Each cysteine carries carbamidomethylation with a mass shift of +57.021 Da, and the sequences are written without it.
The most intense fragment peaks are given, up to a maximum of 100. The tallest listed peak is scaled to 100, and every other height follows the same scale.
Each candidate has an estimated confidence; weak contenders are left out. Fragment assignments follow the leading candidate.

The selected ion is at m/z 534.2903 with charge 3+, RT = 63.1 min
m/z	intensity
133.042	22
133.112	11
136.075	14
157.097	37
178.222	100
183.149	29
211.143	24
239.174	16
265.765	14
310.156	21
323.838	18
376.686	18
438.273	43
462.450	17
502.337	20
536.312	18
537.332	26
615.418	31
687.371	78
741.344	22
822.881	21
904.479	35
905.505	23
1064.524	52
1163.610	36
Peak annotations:
* 133.042 = imm C(cam)
* 157.097 = b2
* 183.149 = internal PL-CO
* 211.143 = internal PL
* 438.273 = b5
* 502.337 = y3
* 537.332 = b6
* 615.418 = y4
* 687.371 = y10²⁺
* 904.479 = y6
* 1064.524 = y7
* 1163.610 = y8
Call: VGAPLVCCEIK(gg)LK
Match probability: 95%
Runners-up: VGAPLVCCEIKLK(gg) (5%)
The site of the modification is ambiguous.
Modified residues: a diglycine remnant of ubiquitin on K11
Molecular formula: C69H121N19O20S2
Monoisotopic mass: 1599.8477 Da
Intensity explained: 58%
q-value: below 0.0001

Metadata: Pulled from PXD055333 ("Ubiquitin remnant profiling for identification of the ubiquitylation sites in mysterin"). This one is from Homo sapiens. The sample: strain: HEK293T; material: cells; extract: K-ε-GG ubiquitin remnant peptide enrichment. enzyme=trypsin. Setup: Orbitrap Fusion Lumos, HCD.